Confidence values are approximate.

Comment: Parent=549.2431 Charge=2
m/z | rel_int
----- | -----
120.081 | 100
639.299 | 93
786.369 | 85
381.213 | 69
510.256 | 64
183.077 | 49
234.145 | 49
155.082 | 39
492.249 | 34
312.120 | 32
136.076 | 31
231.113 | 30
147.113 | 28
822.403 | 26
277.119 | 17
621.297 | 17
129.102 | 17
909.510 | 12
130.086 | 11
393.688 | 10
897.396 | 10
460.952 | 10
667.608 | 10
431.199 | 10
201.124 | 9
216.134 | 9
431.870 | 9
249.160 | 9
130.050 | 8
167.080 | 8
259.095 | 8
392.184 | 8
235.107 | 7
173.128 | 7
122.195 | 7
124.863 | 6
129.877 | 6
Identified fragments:
y1 +K: 147.113
y2 +S: 234.145
y3 +F: 381.213
y4 +E: 510.256
y5 +E: 639.299
y6 +F: 786.369
y6^2: 393.688
b2 +(-17.03)-QA: 183.077
b3 +E: 312.120
y1-H2O: 129.102
y1-NH3: 130.086
y2-H2O: 216.134
y4-H2O: 492.249
y7-H2O: 897.396
a2: 155.082
FS internal: 235.107
EF internal: 277.119
F immonium: 120.081
Putative peptide: (-17.03)-QAEFEEFSK
Match confidence: very strong, 99%
Also possible: none close
PTMs: cyclisation to pyroglutamate on the N-terminus; Theoretical neutral mass: 1096.4713 Da; Precursor mass error: +0.3 ppm; Explained intensity: 76%; Protein match: Nucleolar protein 6-like (LOC113504068, A0A7E5WP85)

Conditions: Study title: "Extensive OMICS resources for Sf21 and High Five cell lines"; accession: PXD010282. The study's record names Spodoptera frugiperda and Trichoplusia ni. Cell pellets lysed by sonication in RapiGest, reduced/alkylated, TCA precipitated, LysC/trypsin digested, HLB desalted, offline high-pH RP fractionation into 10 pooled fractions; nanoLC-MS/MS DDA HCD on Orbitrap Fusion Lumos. Recorded for this sample: strain: High Five; material: cells; extract: tryptic peptides, high pH reversed-phase prefractionated; method: MaxQuant Andromeda peak list, HCD FTMS. The proteins were cleaved with trypsin. Fragment peaks have been charge-reduced to 1+ wherever their charge could be determined.